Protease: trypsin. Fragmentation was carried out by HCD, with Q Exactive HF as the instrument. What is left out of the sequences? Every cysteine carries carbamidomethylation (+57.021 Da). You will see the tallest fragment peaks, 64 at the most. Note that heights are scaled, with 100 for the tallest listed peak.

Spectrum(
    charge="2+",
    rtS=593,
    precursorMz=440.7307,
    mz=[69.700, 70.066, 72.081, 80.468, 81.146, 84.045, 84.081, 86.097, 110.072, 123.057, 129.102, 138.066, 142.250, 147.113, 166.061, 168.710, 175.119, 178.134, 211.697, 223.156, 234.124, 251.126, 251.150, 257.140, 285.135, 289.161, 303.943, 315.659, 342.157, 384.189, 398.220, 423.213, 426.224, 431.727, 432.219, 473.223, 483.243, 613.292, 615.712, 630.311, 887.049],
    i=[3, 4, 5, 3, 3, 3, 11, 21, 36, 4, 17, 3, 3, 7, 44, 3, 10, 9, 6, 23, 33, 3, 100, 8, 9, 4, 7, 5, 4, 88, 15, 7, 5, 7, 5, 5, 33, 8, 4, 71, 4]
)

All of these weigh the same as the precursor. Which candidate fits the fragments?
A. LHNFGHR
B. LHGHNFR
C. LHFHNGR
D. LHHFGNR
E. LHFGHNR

E, that is, LHFGHNR.

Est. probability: 99%
Explained peaks:
* 86.097 = immonium L/I
* 110.072 = immonium H
* 175.119 = y1
* 223.156 = a2
* 251.150 = b2
* 257.140 = HF-CO internal
* 285.135 = HF internal
* 289.161 = y2
* 315.659 = y5 2+
* 342.157 = HFG internal
* 384.189 = y6 2+
* 398.220 = b3
* 426.224 = y3
* 431.727 = p-H2O 2+
* 432.219 = p-NH3 2+
* 483.243 = y4
* 630.311 = y5